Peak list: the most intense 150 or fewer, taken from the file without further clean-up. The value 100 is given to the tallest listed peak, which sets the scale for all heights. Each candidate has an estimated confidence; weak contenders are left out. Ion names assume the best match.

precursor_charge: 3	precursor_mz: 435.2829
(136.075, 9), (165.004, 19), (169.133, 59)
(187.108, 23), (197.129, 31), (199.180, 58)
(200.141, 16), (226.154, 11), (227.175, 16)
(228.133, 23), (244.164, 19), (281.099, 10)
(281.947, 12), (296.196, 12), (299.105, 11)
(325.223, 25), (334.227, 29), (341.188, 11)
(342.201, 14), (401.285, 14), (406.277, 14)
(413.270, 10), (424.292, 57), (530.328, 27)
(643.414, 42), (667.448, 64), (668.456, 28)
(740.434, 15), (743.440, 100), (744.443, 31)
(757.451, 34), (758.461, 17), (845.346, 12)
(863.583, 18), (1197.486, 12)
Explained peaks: {"667.448": "y6", "199.180": "a2", "424.292": "internal VPVK", "334.227": "y6^2+", "668.456": "y6 isotope", "530.328": "y10-H2O^2+", "325.223": "y3-H2O", "244.164": "y2", "227.175": "b2", "342.201": "b3", "296.196": "internal VPV", "226.154": "y2-H2O"}
Suggested sequence: IIDVPVPVKVPK (high, 90%)
PTMs: none
Chemical formula: C63H110N14O15
Calculated mass: 1302.8275 Da
Explained intensity: 40%
Backbone bonds with an ion: 4 of 11
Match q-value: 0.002
Residues the ladder does not order: V4-V6, P7-V10, P11-K12

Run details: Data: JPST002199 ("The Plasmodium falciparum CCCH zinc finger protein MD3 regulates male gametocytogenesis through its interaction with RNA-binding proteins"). Experimental condition: organism: Plasmodium falciparum. Protease: trypsin. MS2 fragmentation method: HCD.